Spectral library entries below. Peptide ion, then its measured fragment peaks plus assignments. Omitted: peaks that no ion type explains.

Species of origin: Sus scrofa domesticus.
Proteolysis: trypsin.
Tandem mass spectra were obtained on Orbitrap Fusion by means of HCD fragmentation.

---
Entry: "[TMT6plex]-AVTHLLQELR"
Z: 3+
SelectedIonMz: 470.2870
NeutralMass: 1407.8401
mass: [110.07, 501.32, 400.28, 230.17, 658.39, 301.21, 288.20, 175.12, 483.31, 319.69, 771.47, 545.30, 473.33, 638.38, 158.09, 372.28, 271.18, 273.21, 242.15, 371.19, 610.39, 528.28, 310.69, 417.24, 258.11, 376.24, 527.29, 240.10, 620.37]
h: [1000, 701, 448, 407, 322, 282, 262, 259, 227, 206, 191, 153, 133, 116, 114, 101, 91, 76, 75, 71, 64, 57, 54, 49, 44, 40, 36, 35, 34]
assignment: ["H immonium", "b3", "b2", "cleaved tag", "y5", "b1", "y2", "y1", "b3-H2O", "b4²⁺", "y6", "y4", "a3", "b4", "y1-NH3", "a2", "y2-NH3", "a1", "int. LQ", "int. LQE", "a4", "y4-NH3", "b4-H2O²⁺", "y3", "int. QE", "b5²⁺", "y4-H2O", "int. QE-H2O", "b4-H2O"]
How sure: 99%